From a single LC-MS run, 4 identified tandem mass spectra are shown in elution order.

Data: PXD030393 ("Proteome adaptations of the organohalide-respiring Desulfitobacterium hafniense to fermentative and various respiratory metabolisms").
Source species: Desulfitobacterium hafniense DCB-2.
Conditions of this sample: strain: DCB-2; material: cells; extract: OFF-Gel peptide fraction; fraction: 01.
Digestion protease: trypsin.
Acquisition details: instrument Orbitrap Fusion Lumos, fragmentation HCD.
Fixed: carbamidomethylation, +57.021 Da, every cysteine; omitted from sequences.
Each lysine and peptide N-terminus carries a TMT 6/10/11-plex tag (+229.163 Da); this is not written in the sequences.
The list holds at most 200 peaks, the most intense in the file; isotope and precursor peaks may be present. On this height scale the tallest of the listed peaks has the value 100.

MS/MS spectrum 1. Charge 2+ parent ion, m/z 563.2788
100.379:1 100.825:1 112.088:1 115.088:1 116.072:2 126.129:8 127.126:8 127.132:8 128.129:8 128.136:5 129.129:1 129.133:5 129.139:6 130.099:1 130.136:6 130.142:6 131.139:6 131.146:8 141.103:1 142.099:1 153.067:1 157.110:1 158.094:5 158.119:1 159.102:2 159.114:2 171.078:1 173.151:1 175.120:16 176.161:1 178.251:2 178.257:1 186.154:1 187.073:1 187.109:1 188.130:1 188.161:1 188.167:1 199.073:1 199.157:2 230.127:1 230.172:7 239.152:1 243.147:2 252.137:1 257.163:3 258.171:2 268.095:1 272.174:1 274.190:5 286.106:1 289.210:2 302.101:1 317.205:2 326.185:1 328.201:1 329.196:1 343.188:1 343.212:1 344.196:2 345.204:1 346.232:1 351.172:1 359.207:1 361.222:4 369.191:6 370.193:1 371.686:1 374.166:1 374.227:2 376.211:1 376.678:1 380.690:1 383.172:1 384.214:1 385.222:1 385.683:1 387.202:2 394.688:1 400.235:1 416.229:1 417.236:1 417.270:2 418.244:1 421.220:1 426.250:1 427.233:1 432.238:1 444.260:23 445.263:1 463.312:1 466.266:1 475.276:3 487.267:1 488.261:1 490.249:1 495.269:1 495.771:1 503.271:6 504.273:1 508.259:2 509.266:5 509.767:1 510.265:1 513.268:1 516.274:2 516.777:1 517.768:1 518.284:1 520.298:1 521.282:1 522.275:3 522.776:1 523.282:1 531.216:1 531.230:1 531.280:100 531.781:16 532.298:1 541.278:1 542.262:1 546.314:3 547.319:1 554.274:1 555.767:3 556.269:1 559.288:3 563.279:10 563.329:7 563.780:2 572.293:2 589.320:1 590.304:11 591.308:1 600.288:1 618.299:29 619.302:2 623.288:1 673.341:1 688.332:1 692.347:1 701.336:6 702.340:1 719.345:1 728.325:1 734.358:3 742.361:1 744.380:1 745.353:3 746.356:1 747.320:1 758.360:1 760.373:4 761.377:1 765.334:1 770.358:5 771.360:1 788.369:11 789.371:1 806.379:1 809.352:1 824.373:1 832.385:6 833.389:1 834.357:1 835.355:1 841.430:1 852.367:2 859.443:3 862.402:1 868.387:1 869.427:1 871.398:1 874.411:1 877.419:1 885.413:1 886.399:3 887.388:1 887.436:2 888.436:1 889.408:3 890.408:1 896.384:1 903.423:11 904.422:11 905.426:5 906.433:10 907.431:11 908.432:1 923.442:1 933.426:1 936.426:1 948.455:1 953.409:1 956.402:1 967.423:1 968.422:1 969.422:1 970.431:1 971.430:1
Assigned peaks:
y1+ 175.120
y2+ 274.190
y3+ 361.222
y4+ 508.259
y5+ 623.288
y7+ 809.352
b1+ 317.205
b2+ 374.227
b3+ 503.271
b4+ 618.299
b5+ 765.334
b6+ 852.367
y1-H2O+ 157.110
y1-NH3+ 158.094
y2-NH3+ 257.163
y3-H2O+ 343.212
y3-NH3+ 344.196
y4-CH4SO+ 444.260
y4-H2O+ 490.249
y5-CH4SO+ 559.288
y6-CH4SO+ 688.332
y7-CH4SO+ 745.353
b4-H2O+ 600.288
b5-CH4SO+ 701.336
b5-H2O+ 747.320
b6-CH4SO+ 788.369
b6-H2O+ 834.357
b7-CH4SO+ 887.436
b7-H2O+ 933.426
a1+ 289.210
a2+ 346.232
a3+ 475.276
a4+ 590.304
a6+ 824.373
p-CH4SO++ 531.280
p-H2O++ 554.274
p++ 563.279
int GED 302.101
imm. R-NH3 112.088
whole tag 230.172
tag reporter 126.129
tag reporter 127.126
tag reporter 127.132
tag reporter 128.129
tag reporter 128.136
tag reporter 129.129
tag reporter 129.133
tag reporter 129.139
tag reporter 130.136
tag reporter 130.142
tag reporter 131.139
tag reporter 131.146
y4-CH4SO+ 13C 445.263
b3+ 13C 504.273
p-CH4SO++ 13C 531.781
p++ 13C 563.780
a4+ 13C 591.308
b4+ 13C 619.302
b5-CH4SO+ 13C 702.340
y7-CH4SO+ 13C 746.356
b6-CH4SO+ 13C 789.371
b6-H2O+ 13C 835.355
b7-CH4SO+ 13C 888.436
Assignment: SGEDM[Oxidation]SVR - 99%
Elemental formula: C41[13C]4H77N12[15N]O18S; Species: Desulfitobacterium hafniense; Measured neutral mass: 1124.543 Da

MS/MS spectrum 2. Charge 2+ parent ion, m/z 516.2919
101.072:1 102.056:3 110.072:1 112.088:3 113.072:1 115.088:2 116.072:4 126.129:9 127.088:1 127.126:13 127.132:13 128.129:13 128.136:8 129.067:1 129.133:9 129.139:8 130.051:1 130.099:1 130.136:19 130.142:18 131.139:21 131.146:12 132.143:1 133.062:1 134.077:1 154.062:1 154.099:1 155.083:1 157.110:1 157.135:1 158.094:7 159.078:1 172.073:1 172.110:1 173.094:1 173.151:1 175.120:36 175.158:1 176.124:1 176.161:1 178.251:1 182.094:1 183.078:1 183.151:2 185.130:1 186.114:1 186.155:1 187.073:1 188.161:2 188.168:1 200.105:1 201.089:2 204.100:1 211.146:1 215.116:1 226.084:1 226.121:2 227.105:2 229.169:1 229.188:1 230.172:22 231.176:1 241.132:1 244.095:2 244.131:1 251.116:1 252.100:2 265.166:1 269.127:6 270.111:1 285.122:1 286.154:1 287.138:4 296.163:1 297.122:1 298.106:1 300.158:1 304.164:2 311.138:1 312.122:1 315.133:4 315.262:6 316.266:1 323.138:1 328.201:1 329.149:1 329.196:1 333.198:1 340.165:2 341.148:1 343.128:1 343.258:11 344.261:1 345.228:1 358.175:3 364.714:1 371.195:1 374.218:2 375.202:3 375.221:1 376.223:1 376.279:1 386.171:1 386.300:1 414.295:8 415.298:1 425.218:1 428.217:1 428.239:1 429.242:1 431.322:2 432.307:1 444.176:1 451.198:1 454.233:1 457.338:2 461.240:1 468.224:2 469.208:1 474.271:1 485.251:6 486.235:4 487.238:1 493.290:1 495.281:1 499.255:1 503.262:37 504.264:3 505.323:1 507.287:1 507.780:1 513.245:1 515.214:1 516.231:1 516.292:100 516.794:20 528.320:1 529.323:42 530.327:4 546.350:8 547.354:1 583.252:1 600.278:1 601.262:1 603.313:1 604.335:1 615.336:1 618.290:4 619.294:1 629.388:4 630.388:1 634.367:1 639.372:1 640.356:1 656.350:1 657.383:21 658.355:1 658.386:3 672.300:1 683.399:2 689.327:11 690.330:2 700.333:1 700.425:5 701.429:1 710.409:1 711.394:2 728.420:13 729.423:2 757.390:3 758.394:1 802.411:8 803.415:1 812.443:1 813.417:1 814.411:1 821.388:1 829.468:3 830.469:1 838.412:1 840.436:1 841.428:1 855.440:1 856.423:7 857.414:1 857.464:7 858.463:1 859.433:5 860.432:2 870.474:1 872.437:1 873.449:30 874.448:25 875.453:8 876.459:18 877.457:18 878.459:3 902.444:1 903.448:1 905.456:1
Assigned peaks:
y1+ 175.120
y2+ 304.164
y3+ 375.202
y4+ 503.262
y5+ 618.290
y6+ 689.327
b1+ 343.258
b2+ 414.295
b3+ 529.323
b4+ 657.383
b5+ 728.420
b6+ 857.464
y1-H2O+ 157.110
y1-NH3+ 158.094
y2-H2O+ 286.154
y2-NH3+ 287.138
y3-NH3+ 358.175
y4-H2O+ 485.251
y4-NH3+ 486.235
y5-H2O+ 600.278
y5-NH3+ 601.262
y6-NH3+ 672.300
b4-H2O+ 639.372
b4-NH3+ 640.356
b5-H2O+ 710.409
b5-NH3+ 711.394
b6-NH3+ 840.436
a1+ 315.262
a2+ 386.300
a4+ 629.388
a5+ 700.425
a6+ 829.468
p-H2O++ 507.287
p-NH3++ 507.780
p++ 516.292
int AD-CO 159.078
int QA-CO 172.110
int AE-CO 173.094
int AE-H2O 183.078
int AD 187.073
int QA 200.105
int AE 201.089
int DQ 244.095
int QAE-H2O 311.138
int ADQ 315.133
int QAE 329.149
int ADQA 386.171
int DQAE 444.176
imm. Q 101.072
imm. E 102.056
imm. R-NH3 112.088
whole tag 230.172
tag reporter 126.129
tag reporter 127.126
tag reporter 127.132
tag reporter 128.129
tag reporter 128.136
tag reporter 129.133
tag reporter 129.139
tag reporter 130.136
tag reporter 130.142
tag reporter 131.139
tag reporter 131.146
tag reporter 13C 132.143
y1+ 13C 176.124
whole tag 13C 231.176
a1+ 13C 316.266
b1+ 13C 344.261
b2+ 13C 415.298
y4-NH3+ 13C 487.238
y4+ 13C 504.264
p++ 13C 516.794
b3+ 13C 530.327
y5+ 13C 619.294
a4+ 13C 630.388
b4+ 13C 658.386
y6+ 13C 690.330
a5+ 13C 701.429
b5+ 13C 729.423
a6+ 13C 830.469
b6+ 13C 858.463
Assignment: LADQAER - 99%
Elemental formula: C40[13C]4H75N12[15N]O15; Species: Desulfitobacterium hafniense; Measured neutral mass: 1030.569 Da

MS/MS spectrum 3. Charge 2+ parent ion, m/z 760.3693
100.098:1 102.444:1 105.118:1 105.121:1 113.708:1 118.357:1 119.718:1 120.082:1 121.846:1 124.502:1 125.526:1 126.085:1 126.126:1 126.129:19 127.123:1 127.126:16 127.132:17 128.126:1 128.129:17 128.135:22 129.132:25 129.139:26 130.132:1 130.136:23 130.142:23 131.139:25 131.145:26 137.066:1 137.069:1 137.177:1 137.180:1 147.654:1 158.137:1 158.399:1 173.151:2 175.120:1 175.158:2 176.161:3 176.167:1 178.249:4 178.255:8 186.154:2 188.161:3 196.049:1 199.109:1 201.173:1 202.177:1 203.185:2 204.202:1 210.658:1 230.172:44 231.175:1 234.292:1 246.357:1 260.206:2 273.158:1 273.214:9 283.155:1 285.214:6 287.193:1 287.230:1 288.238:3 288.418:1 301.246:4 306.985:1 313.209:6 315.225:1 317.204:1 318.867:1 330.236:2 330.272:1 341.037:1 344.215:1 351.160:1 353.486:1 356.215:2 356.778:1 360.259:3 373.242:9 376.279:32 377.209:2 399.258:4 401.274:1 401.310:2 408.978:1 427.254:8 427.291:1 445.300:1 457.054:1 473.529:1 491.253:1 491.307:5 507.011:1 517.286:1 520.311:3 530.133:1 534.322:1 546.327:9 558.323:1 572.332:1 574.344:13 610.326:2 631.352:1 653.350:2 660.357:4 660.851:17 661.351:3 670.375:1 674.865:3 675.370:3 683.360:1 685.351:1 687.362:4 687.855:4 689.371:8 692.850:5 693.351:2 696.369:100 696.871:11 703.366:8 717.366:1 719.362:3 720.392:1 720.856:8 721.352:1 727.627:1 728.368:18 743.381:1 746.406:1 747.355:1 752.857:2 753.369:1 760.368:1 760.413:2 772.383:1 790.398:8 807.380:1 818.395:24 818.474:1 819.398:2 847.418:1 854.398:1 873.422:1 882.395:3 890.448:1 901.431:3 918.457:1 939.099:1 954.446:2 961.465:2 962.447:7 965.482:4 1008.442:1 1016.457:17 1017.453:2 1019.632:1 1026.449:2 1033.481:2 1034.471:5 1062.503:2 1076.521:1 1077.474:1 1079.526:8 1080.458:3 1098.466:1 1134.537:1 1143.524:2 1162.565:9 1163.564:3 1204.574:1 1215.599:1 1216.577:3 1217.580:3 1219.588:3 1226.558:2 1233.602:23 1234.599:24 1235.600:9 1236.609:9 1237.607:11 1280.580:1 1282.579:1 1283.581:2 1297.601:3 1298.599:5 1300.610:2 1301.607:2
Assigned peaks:
y1+ 376.279
y2+ 491.307
y4+ 753.369
y7+ 1143.524
b1+ 377.209
b2+ 491.253
b5+ 882.395
y3-CH4SO+ 574.344
y4-CH4SO+ 689.371
y6-CH4SO+ 965.482
y7-CH4SO+ 1079.526
b2-CH4SO+ 427.254
b4-CH4SO+ 703.366
b5-CH4SO+ 818.395
b7-CH4SO+ 1080.458
a3+ 610.326
a5+ 854.398
p-CH4SO++ 728.368
p++ 760.368
imm. F 120.082
whole tag 230.172
tag reporter 126.126
tag reporter 126.129
tag reporter 127.123
tag reporter 127.126
tag reporter 127.132
tag reporter 128.126
tag reporter 128.129
tag reporter 128.135
tag reporter 129.132
tag reporter 129.139
tag reporter 130.132
tag reporter 130.136
tag reporter 130.142
tag reporter 131.139
tag reporter 131.145
whole tag 13C 231.175
b5-CH4SO+ 13C 819.398
Assignment: M[Oxidation]NFEDM[Oxidation]DK - 90%
Elemental formula: C58[13C]8H104N12[15N]2O22S2; Species: Desulfitobacterium hafniense; Measured neutral mass: 1518.724 Da

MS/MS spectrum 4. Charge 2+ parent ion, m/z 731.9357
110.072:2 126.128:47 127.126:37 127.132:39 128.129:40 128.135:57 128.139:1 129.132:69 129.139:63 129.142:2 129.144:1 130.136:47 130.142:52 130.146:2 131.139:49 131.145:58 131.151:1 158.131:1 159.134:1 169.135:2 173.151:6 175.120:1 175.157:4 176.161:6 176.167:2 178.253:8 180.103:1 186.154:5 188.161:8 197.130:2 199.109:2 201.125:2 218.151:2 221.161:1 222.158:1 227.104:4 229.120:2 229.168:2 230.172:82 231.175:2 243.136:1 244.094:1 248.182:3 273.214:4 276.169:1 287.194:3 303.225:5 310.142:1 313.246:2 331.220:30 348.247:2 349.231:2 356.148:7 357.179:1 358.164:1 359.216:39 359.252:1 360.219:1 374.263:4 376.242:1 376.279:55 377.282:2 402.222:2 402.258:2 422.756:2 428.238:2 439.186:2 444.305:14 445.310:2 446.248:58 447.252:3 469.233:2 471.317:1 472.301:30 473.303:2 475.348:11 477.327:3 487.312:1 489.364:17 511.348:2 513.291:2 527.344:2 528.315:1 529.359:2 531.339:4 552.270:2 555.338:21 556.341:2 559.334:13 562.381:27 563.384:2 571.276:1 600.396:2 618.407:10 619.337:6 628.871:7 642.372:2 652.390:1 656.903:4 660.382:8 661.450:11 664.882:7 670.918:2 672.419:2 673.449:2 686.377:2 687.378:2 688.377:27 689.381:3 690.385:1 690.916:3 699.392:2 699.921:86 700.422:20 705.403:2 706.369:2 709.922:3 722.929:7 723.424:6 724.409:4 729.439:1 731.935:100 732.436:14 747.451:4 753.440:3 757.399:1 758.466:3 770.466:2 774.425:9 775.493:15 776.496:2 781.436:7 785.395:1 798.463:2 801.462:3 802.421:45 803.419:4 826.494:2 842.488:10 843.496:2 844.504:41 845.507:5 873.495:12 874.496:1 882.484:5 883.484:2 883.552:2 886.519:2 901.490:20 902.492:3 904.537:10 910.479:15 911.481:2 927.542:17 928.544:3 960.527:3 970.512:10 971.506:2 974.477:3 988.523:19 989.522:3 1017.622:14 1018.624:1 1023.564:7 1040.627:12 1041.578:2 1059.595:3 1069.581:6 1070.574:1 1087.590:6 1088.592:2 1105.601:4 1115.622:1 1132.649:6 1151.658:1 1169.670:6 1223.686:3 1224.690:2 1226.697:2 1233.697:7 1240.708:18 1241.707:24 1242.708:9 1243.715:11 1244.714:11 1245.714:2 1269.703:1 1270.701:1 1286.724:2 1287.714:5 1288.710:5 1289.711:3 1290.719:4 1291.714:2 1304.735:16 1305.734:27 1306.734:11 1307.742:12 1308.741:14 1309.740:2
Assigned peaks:
y1+ 376.279
y2+ 475.348
y3+ 562.381
y4+ 661.450
y5+ 775.493
y6+ 904.537
y7+ 1017.622
y8+ 1132.649
b1+ 331.220
b2+ 446.248
b3+ 559.334
b4+ 688.377
b5+ 802.421
b6+ 901.490
b7+ 988.523
b8+ 1087.590
y1-NH3+ 359.252
y5-NH3+ 758.466
y6-H2O+ 886.519
y8-NH3+ 1115.622
b2-H2O+ 428.238
b5-NH3+ 785.395
b7-H2O+ 970.512
b8-H2O+ 1069.581
a1+ 303.225
a3+ 531.339
a4+ 660.382
a5+ 774.425
a6+ 873.495
a7+ 960.527
a8+ 1059.595
p-H2O++ 722.929
p++ 731.935
int LEN 357.179
int DLE 358.164
whole tag 230.172
tag reporter 126.128
tag reporter 127.126
tag reporter 127.132
tag reporter 128.129
tag reporter 128.135
tag reporter 128.139
tag reporter 129.132
tag reporter 129.139
tag reporter 129.142
tag reporter 129.144
tag reporter 130.136
tag reporter 130.142
tag reporter 130.146
tag reporter 131.139
tag reporter 131.145
tag reporter 131.151
whole tag 13C 231.175
y1+ 13C 377.282
b2+ 13C 447.252
y3+ 13C 563.384
b4+ 13C 689.381
b4+ 13C2 690.385
p++ 13C 732.436
y5+ 13C 776.496
b5+ 13C 803.419
a6+ 13C 874.496
b6+ 13C 902.492
b7+ 13C 989.522
y7+ 13C 1018.624
b8+ 13C 1088.592
Assignment: TDLENVSVK - 99%
Elemental formula: C58[13C]8H113N13[15N]2O21; Species: Desulfitobacterium hafniense; Measured neutral mass: 1461.857 Da
Probable co-eluting peptide: ELM[Oxidation]PEEIK (2+, m/z 731.92): b2+ 472.301, y2+ 489.364, y3+ 618.407, b3+ 619.337, y4+ 747.451, y5+ 844.504, b6+ 974.477